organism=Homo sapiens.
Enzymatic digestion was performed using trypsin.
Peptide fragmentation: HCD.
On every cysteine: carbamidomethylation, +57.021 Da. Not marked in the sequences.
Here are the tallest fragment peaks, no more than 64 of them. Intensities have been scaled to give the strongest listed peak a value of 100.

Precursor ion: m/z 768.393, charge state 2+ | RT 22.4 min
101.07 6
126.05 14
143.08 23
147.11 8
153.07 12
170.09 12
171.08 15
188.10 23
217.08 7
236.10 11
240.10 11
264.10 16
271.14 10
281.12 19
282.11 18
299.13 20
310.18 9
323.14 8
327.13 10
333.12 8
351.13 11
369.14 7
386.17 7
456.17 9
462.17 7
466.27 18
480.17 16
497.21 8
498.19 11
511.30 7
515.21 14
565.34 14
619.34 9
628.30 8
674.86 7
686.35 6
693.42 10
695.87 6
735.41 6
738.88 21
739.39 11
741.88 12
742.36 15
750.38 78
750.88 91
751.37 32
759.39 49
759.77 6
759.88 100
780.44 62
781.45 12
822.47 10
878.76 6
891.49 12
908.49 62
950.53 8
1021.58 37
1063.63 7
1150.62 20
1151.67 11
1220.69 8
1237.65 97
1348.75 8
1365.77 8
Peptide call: [+42.0106]-QQSELQSQVRYK (0.99)
PTMs: acetylation on the N-terminus; Calculated monoisotopic mass: 1534.7740 Da; Protein: LIM and SH3 domain protein 1 (LASP1, Q14847); Species: Homo sapiens; Measured neutral mass: 1534.771 Da; Stretches of unproven order: S7-Q8
Labelled peaks: 101.07 = imm. Q, 143.08 = a1, 147.11 = y1, 171.08 = b1, 217.08 = internal-SE, 271.14 = a2, 281.12 = b2-H2O, 282.11 = b2-NH3, 299.13 = b2, 310.18 = y2, 369.14 = b3-NH3, 386.17 = b3, 466.27 = y3, 497.21 = b4-H2O, 498.19 = b4-NH3, 511.30 = y8++, 515.21 = b4, 565.34 = y4, 628.30 = b5, 686.35 = b11-H2O++, 759.39 = parent-H2O++, 759.88 = parent-NH3++, 780.44 = y6, 908.49 = y7, 1021.58 = y8, 1150.62 = y9, 1237.65 = y10